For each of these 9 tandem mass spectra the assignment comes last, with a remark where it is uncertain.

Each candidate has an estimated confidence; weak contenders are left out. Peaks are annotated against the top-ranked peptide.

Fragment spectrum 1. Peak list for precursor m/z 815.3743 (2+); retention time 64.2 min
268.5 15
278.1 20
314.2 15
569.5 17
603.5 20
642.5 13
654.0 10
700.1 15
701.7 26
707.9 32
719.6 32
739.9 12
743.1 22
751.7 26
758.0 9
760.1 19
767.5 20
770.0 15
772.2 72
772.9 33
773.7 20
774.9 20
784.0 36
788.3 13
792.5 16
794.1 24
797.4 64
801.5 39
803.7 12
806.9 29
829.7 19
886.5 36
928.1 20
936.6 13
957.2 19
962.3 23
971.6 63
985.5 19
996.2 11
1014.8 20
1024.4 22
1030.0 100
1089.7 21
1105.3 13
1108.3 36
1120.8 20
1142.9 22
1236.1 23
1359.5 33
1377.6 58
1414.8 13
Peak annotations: 772.9 is y7, 801.5 is b7, 806.9 is prec-H2O²⁺, 829.7 is y8, 971.6 is b9, 1030.0 is y10, 1142.9 is y11, 1377.6 is b13
Putative peptide: ENDEIEAGIHGLVSM[Oxidation]
Confidence: 95%
Monoisotopic mass: 1628.7352 Da
Share of listed intensity explained: 27%
Residues the ladder does not order: E1-E4, E6-A7, H10-V13, S14-M15

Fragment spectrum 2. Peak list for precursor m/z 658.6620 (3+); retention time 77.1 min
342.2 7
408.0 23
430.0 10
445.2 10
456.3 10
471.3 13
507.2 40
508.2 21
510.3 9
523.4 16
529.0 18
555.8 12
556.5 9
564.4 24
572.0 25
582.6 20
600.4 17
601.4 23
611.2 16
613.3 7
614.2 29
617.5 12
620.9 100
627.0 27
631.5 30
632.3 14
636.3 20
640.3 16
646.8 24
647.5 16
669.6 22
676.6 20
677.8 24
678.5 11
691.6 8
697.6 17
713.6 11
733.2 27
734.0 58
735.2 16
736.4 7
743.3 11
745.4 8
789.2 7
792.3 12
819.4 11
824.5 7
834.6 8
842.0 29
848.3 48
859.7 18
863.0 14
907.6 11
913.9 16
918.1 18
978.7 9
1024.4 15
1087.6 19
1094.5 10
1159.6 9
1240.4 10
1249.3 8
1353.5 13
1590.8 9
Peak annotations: no assignments
Putative peptide: no confident match

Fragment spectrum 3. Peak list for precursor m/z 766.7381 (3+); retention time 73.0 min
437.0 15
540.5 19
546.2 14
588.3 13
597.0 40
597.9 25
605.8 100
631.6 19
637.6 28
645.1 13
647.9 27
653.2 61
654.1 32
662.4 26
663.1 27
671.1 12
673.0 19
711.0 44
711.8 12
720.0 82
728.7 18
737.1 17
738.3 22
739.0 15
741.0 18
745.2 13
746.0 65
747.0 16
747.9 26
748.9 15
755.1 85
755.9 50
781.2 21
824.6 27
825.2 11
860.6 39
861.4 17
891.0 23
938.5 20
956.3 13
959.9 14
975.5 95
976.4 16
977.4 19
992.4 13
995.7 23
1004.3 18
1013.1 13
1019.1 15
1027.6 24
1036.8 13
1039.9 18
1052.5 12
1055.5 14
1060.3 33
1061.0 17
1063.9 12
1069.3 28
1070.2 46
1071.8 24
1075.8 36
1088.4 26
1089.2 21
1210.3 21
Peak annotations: no assignments
Putative peptide: no confident match

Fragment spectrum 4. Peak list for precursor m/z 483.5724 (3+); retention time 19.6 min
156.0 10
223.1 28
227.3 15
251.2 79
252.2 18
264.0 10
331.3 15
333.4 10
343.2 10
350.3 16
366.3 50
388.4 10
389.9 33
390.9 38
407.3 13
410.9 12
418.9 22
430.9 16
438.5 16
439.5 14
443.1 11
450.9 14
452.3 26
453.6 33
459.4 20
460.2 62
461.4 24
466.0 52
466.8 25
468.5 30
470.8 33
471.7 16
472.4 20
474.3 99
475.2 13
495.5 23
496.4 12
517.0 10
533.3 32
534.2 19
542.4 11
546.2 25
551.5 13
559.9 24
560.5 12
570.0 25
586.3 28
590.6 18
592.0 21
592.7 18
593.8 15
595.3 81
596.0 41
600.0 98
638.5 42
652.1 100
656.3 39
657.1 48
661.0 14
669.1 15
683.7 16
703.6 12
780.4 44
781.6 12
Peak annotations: 251.2 is b2, 331.3 is y3, 366.3 is b3, 390.9 is y7²⁺, 452.3 is b7²⁺, 459.4 is y4, 542.4 is y9²⁺, 546.2 is y5, 559.9 is b9²⁺, 595.3 is b10²⁺, 600.0 is y10²⁺, 652.1 is b11²⁺, 656.3 is y11²⁺, 780.4 is y7, 781.6 is y7 isotope
Putative peptide: HLDEC[+71.0371]PHSQALK
Confidence: 90%

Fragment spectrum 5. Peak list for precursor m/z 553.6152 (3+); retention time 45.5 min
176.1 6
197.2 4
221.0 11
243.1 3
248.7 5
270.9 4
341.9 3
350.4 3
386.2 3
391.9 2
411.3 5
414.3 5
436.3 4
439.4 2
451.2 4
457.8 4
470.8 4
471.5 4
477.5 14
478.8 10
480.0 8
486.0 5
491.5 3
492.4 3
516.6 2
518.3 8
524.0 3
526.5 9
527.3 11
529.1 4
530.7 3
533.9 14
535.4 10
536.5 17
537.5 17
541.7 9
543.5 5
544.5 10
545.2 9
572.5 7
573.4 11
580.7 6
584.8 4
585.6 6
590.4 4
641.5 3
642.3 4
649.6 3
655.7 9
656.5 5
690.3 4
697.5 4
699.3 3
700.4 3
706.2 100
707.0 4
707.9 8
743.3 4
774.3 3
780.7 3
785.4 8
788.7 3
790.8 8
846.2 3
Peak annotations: no assignments
Putative peptide: no peptide assigned

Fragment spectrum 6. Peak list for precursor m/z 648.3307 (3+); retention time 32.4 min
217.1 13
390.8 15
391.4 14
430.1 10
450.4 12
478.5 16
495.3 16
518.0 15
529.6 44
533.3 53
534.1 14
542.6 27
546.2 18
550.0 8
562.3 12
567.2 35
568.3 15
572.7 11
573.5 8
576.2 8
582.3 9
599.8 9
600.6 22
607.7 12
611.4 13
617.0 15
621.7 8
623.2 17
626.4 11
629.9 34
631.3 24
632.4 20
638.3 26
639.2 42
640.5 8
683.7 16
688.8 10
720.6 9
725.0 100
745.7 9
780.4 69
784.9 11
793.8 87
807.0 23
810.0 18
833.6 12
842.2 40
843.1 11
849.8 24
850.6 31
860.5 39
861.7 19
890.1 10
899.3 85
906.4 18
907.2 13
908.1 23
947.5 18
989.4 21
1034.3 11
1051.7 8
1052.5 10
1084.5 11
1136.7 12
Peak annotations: 217.1 is a2, 390.8 is y7²⁺, 495.3 is b4 or b8²⁺, 529.6 is y13³⁺, 542.6 is y9²⁺, 546.2 is y5, 567.2 is y14³⁺, 582.3 is b9²⁺, 599.8 is y10²⁺ or b15³⁺, 725.0 is y12²⁺, 780.4 is y7, 793.8 is y13²⁺, 807.0 is b13²⁺, 833.6 is b14-H2O²⁺, 842.2 is b14²⁺, 849.8 is y14²⁺, 860.5 is b7, 861.7 is b7 isotope, 890.1 is b15-H2O²⁺, 899.3 is b15²⁺, 906.4 is y15²⁺, 989.4 is b8
Putative peptide: MIIHHLDEC[+71.0371]PHSQALK
Confidence: 90%

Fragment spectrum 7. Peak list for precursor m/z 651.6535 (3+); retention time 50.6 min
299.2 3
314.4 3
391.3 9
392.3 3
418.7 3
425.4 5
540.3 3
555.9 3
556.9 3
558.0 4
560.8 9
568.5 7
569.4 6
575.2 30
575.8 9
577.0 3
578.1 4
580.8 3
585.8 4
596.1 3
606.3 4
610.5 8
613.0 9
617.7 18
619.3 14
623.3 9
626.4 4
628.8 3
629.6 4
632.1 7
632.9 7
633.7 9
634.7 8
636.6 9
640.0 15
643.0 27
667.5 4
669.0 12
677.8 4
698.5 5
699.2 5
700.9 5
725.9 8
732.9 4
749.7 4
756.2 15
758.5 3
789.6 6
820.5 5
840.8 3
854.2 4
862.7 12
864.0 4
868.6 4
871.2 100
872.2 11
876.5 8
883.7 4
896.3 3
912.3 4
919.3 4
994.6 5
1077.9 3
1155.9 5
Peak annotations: no assignments
Putative peptide: unassigned

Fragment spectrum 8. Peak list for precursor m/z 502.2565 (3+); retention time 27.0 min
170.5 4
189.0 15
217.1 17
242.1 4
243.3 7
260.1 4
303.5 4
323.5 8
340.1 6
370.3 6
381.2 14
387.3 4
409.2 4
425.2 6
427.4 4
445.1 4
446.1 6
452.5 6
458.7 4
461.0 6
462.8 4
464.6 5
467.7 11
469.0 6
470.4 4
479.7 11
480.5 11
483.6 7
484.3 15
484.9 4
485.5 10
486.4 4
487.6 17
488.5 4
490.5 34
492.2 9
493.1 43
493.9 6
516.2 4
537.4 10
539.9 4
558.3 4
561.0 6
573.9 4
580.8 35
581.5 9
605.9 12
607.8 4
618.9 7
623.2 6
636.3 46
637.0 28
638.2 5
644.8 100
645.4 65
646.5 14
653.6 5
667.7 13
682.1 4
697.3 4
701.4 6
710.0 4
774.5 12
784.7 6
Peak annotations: no assignments
Putative peptide: no reliable match

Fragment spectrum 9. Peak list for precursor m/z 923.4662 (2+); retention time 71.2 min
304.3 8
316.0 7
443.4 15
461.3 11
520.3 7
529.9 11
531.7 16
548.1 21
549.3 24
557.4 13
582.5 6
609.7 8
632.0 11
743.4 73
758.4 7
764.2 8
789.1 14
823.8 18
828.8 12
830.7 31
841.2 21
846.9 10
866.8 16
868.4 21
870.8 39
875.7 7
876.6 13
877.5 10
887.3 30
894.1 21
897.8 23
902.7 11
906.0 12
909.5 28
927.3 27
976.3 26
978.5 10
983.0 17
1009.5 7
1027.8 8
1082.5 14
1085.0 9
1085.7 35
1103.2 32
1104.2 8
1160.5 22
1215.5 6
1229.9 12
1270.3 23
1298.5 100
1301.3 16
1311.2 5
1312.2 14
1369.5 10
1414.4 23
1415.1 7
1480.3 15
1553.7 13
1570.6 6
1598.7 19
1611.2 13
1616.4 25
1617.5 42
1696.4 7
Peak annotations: 520.3 is a5, 529.9 is b5-H2O, 548.1 is b5, 743.4 is y7, 1103.2 is b11, 1104.2 is b11 isotope, 1298.5 is y13, 1301.3 is b13, 1369.5 is y14, 1414.4 is b14, 1616.4 is b16, 1696.4 is b17-NH3
Putative peptide: ESFLAPSSGVQPTLAMPN
Confidence: 45%

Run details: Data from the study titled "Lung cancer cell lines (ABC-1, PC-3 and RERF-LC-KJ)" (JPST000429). The origin of the sample is Homo sapiens. Enzyme: trypsin. Precursors were fragmented using CID; instrument: LTQ Orbitrap. Fragment tolerance: 0.5 m/z.